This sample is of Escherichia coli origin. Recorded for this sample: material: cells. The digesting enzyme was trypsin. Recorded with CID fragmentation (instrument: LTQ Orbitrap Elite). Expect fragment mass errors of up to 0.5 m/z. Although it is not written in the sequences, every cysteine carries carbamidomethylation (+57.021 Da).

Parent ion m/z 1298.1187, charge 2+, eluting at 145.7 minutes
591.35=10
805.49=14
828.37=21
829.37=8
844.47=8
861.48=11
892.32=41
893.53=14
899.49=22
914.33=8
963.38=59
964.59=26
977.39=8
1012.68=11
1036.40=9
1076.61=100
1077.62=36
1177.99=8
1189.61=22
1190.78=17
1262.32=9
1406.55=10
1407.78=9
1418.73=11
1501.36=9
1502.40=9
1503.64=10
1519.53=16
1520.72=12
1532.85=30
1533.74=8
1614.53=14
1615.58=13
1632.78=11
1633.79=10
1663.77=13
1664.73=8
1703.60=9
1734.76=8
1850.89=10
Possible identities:
#1 AEAVCSQDAMDDIILASDVVM[Oxidation]VAR (0.90)
Modifications: oxidation on M21
Calculated mass: 2594.2026 Da
Precursor error: +7.8 ppm
Intensity explained: 68%
Bonds covered: 9 of 23
Order not shown by the fragments: A1-D8, D11-I13, D18-V19, V20-R24
Peak labels:
y5: 591.35
y7: 805.49
b8-NH3: 844.47
b8: 861.48
y8: 892.32
b9-H2O: 914.33
y9: 963.38
y10: 1076.61
y10 isotope: 1077.62
y11: 1189.61
y11 isotope: 1190.78
b13: 1406.55
b14: 1519.53
b14 isotope: 1520.72
y14: 1532.85
y14 isotope: 1533.74
b15: 1632.78
b15 isotope: 1633.79
y15: 1663.77
y15 isotope: 1664.73
b16: 1703.60
y16: 1734.76